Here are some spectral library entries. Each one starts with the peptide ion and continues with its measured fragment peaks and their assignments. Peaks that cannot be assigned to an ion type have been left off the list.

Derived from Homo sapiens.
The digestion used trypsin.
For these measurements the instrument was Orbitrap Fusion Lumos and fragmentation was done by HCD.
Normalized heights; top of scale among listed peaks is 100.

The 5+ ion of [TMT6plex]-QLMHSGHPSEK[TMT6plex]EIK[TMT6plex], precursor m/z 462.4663
110.071 100 H immonium
167.093 15 int(GH-CO)
195.087 8 int(GH)
225.098 8 int(HS)
230.170 50 intact tag
264.109 8 int(HSG-H2O)
282.120 13 int(HSG)
330.233 9 a1
358.229 66 b1
370.208 12 b4++
376.276 53 y1
413.726 9 b5++
430.268 14 y7+++
433.231 13 b6-H2O++
442.237 13 b6++
443.317 9 a2
471.313 67 b2
488.334 32 y4++
489.358 25 y2
510.765 16 b7++
543.851 11 y5-H2O++
552.855 37 y5++
569.658 8 y11+++
587.365 12 y6-H2O++
596.370 91 y6++
602.352 54 b3
618.401 15 y3
644.896 72 y7++
826.441 12 b5
865.449 8 b6-H2O
883.463 21 b6
ID confidence: 99%

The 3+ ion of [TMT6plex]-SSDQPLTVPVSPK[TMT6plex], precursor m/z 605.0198
169.133 25 int(VP-CO)
197.128 11 int(VP)
230.170 49 intact tag
237.168 5 y2++
284.160 7 int(PVS)
294.181 39 int(PLT-H2O)
312.192 4 int(PLT)
376.276 40 y1
378.745 7 y5++
404.232 4 b2
473.329 66 y2
519.261 42 b3
560.361 44 y3
619.323 6 a4
647.320 100 b4
659.430 11 y4
756.481 59 y5
857.457 10 b6
940.492 27 b7-H2O
958.504 8 b7
1039.558 5 b8-H2O
ID confidence: 99%

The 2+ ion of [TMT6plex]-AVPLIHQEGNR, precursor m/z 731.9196
110.071 8 H immonium
175.119 10 y1
183.150 2 int(PL-CO)
211.144 3 int(PL)
230.170 26 intact tag
266.125 5 int(HQ)
272.135 2 y2-NH3
273.212 17 a1
301.207 64 b1
346.184 15 y3
372.281 23 a2
395.167 2 int(HQE)
400.276 52 b2
430.782 4 b6++
461.288 3 int(PLIH)
475.228 5 y4
494.809 6 b7++
497.325 2 b3
532.284 8 y9++
559.333 3 b8++
582.417 4 a4
589.341 3 int(PLIHQ)
603.286 4 y5
610.411 14 b4
644.863 4 b10++
695.503 4 a5
718.384 4 int(PLIHQE)
723.491 16 b5
740.341 15 y6
853.427 7 y7
860.546 5 b6
966.512 6 y8
988.619 2 b7
1046.533 11 y9-NH3
1063.559 100 y9
1117.664 2 b8
1162.626 16 y10
1288.707 7 b10
ID confidence: 99%

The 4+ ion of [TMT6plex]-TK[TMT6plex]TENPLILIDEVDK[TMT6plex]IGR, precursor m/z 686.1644
175.118 11 y1
183.149 9 int(PL-CO)
211.144 8 int(PL)
230.170 38 intact tag
232.140 6 y2
324.228 6 int(PLI)
351.745 44 y4++
395.266 7 b3++
458.793 15 y6++
459.787 32 b4++
508.299 5 b5-NH3++
514.308 7 y7-H2O++
516.808 100 b5++
523.314 44 y7++
565.335 38 b6++
580.827 8 y8++
613.363 5 b7-NH3++
621.877 91 b7++
637.369 12 y9++
678.419 45 b8++
681.663 8 prec-H2O++++
681.911 21 prec-NH3++++
682.161 18 prec-NH3++++ M+1
693.911 23 y10++
702.483 10 y4
734.961 18 b9++
750.453 22 y11++
806.995 6 y12++
849.016 11 b11++
855.521 15 y13++
916.571 5 y6
1032.607 15 b5
1045.623 8 y7
1143.624 5 y8-NH3
1160.645 16 y8
1273.727 10 y9
1386.813 10 y10
1499.893 6 y11
ID confidence: 99%

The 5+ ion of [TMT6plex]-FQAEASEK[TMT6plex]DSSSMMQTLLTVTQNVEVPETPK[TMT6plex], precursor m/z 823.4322
120.081 19 F immonium
199.107 11 int(TP)
201.123 7 int(TV)
212.103 10 int(QT-H2O)
227.102 26 int(PE)
230.113 11 int(QT)
230.170 22 intact tag
237.167 14 y2++
278.686 6 y3-H2O++
328.150 13 int(PET)
344.155 7 int(TQN)
376.276 34 y1
391.734 11 y5-H2O++
400.740 32 y5++
473.329 93 y2
574.375 35 y3
675.376 16 b8++
703.418 13 y4
705.373 7 b4
732.889 18 b9++
776.411 13 b5
782.458 8 y5-H2O
800.471 100 y5
819.921 16 b11++
854.432 16 b12-H2O++
863.441 30 b6
899.541 8 y6
919.960 12 b13-H2O++
928.960 44 b13++
994.477 46 b14++
1028.573 6 y7
1058.508 29 b15++
1100.029 25 b16-H2O++
1109.032 25 b16++
1156.571 11 b17-H2O++
1165.579 22 b17++
1222.118 17 b18++
1263.639 16 b19-H2O++
ID confidence: 99%

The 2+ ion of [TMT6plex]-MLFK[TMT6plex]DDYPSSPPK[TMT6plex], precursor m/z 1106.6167
230.170 59 intact tag
361.211 18 b1
376.276 44 y1
473.330 32 y2
474.294 17 b2
570.382 100 y3
604.843 22 b6++
657.408 14 y4
686.373 10 b7++
778.411 11 b9++
812.930 20 b10-H2O++
841.497 47 y6
978.612 11 b4
1004.560 35 y7
1093.639 33 b5
1097.610 15 prec-H2O++
1119.591 14 y8
1208.675 78 b6
1371.735 31 b7
1614.860 10 a10
1624.831 8 b10-H2O
1642.878 17 b10
ID confidence: 99%